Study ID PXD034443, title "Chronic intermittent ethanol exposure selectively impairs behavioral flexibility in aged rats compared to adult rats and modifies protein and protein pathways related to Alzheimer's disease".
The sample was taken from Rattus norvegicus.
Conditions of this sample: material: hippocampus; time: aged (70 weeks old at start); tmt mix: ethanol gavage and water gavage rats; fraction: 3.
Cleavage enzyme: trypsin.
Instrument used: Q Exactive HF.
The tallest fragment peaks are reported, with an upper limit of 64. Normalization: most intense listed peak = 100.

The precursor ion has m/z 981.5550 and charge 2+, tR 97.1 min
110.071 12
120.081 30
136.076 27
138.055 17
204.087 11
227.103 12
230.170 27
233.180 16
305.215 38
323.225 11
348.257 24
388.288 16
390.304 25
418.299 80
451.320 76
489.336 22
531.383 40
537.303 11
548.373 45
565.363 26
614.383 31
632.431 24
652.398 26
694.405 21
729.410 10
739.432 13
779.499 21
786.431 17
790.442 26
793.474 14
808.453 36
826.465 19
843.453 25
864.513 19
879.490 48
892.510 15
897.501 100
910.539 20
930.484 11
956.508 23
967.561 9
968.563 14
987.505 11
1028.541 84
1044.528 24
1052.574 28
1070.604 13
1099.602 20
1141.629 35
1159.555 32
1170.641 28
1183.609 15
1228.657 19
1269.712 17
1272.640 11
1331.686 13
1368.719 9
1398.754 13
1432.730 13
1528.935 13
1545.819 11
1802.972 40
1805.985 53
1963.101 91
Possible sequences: {"[TMTpro]-LLTFMGMAVENK[TMTpro]": "very strong, 99%"}
PTMs: a TMTpro tag on the N-terminus and a TMTpro tag on K12
Monoisotopic mass: 1961.0975 Da
Error: -1.1 ppm
Intensity explained: 28%
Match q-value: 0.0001
Annotation:
110.071 12 ?
120.081 30 imm. F
136.076 27 ?
138.055 17 ?
204.087 11 ?
227.103 12 ?
230.170 27 ?
233.180 16 ?
305.215 38 intact tag
323.225 11 ?
348.257 24 ?
388.288 16 ?
390.304 25 a_1
418.299 80 b_1
451.320 76 y_1
489.336 22 ?
531.383 40 b_2
537.303 11 ?
548.373 45 ?
565.363 26 y_2
614.383 31 ?
632.431 24 b_3
652.398 26 ?
694.405 21 y_3
729.410 10 ?
739.432 13 ?
779.499 21 b_4
786.431 17 ?
790.442 26 ?
793.474 14 y_4
808.453 36 ?
826.465 19 ?
843.453 25 ?
864.513 19 y_5
879.490 48 ?
892.510 15 ?
897.501 100 ?
910.539 20 b_5
930.484 11 ?
956.508 23 ?
967.561 9 b_6
968.563 14 ?
987.505 11 ?
1028.541 84 ?
1044.528 24 ?
1052.574 28 y_7
1070.604 13 ?
1099.602 20 ?
1141.629 35 ?
1159.555 32 ?
1170.641 28 ?
1183.609 15 y_8
1228.657 19 ?
1269.712 17 ?
1272.640 11 ?
1331.686 13 ?
1368.719 9 ?
1398.754 13 ?
1432.730 13 ?
1528.935 13 ?
1545.819 11 ?
1802.972 40 ?
1805.985 53 ?
1963.101 91 ?